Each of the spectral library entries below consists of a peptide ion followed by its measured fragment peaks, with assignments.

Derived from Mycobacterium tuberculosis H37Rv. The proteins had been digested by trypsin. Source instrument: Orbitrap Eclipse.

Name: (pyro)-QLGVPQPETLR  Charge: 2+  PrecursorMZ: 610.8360
115.087 4
120.081 3
129.102 18
136.076 9
143.118 3
175.119 10 y1
181.662 5
183.149 2
197.128 4 a2
198.124 4 int(PQ-CO)
221.085 3
225.124 5 b2
226.119 17 int(PQ)
249.160 9
254.149 2 a3
277.155 5
285.009 2
353.219 21
355.071 14
356.071 14
373.211 2
389.253 4 y3
420.734 11 y7²⁺
509.785 2
587.370 3
598.323 3 y5-NH3
615.347 52 y5
701.378 3
702.396 3
703.401 5
709.362 4
743.405 4 y6
773.425 3
774.434 4
823.429 2 y7-NH3
840.271 2
840.458 100 y7
872.425 4
921.505 3
943.462 12
Probability correct: 99%

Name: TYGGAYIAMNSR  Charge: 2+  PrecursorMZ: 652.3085
129.102 5
131.118 16
136.076 12 Y immonium
175.119 11 y1
225.124 17
226.083 7
237.123 52 a2
242.150 32
243.109 6
244.093 9
265.118 6 b2
303.178 37
339.167 6
355.126 9
356.194 9
357.178 7
372.152 6
418.206 6
422.203 5
468.211 6
485.235 9
505.238 25
578.273 24 y5
586.292 9
586.791 10
618.321 22
691.357 18 y6
705.354 77
818.438 52
854.419 23 y7
925.461 6 y8
929.464 5
947.478 23
982.479 14 y9
1039.499 61 y10
1043.512 5
1044.500 10
1061.522 100
1172.556 14
1200.556 5
Probability correct: 99%

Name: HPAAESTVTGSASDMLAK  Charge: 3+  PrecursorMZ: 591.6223
120.081 89
166.086 36
183.150 30
201.124 26 y2-NH3
218.150 25 y2
233.165 18
235.119 39 b2
242.150 35
247.112 25
328.166 22
356.161 19
387.273 24
442.253 35
455.256 29
462.275 29 y4
470.246 29
557.276 36
574.297 19
599.352 97
614.360 19
658.296 33
664.333 45 y6
676.307 78 b7-H2O
689.364 31
694.320 44 b7
727.411 31
735.374 19 y7
775.374 26 b8-H2O
790.407 41
793.384 26 b8
798.449 100
822.407 21 y8
879.432 43 y9
909.488 19
910.486 22
926.498 31
927.513 36
937.474 80
971.519 22
980.475 50 y10
Probability correct: 99%

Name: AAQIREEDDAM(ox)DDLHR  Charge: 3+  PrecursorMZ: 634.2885
110.071 22 H immonium
115.087 33 a2
121.030 12
129.102 44
143.081 24 b2
171.077 13
174.456 12
175.119 66 y1
181.656 27
226.120 14
237.023 16
250.016 16
271.141 21 b3
312.179 41 y2
369.680 21 y6-CH4SO²⁺
401.681 19 y6²⁺
425.263 53 y3
453.717 17
514.736 18 b9²⁺
540.295 47 y4
541.291 19
587.265 20
616.334 40
655.317 100 y5
709.801 16
738.357 56 y6-CH4SO
758.339 20
783.863 27
784.379 31
816.363 22
847.893 62 y14-CH4SO²⁺
848.384 35
879.882 19 y14²⁺
880.404 36
886.391 24
957.428 20
1028.468 86 b9
1034.465 31
1099.502 34 b10
1228.594 19
Probability correct: 99%

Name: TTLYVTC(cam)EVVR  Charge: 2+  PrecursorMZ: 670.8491
129.103 6
130.086 15
136.076 20 Y immonium
157.097 9
175.107 13 a2
175.120 13 y1
181.651 6
181.671 6
185.092 40 b2-H2O
187.144 8
203.103 20 b2
226.156 5
235.145 8 int(YV-CO)
249.160 26 int(LY-CO)
254.151 6
263.139 4 int(YV)
277.155 10 int(LY)
280.129 5
298.177 60 b3-H2O
308.125 11
316.187 8 b3
326.135 7
364.730 6
373.257 7 y3
378.204 5 int(TLY)
391.127 4 int(TC(cam)E)
451.257 8 a4
479.251 6 b4
490.199 6 int(VTC(cam)E)
502.299 7 y4
643.353 6
653.393 5
662.332 24 y5
763.380 99 y6
763.536 5
803.433 5
862.448 100 y7
904.476 15
1025.510 89 y8
1138.591 36 y9
Probability correct: 99%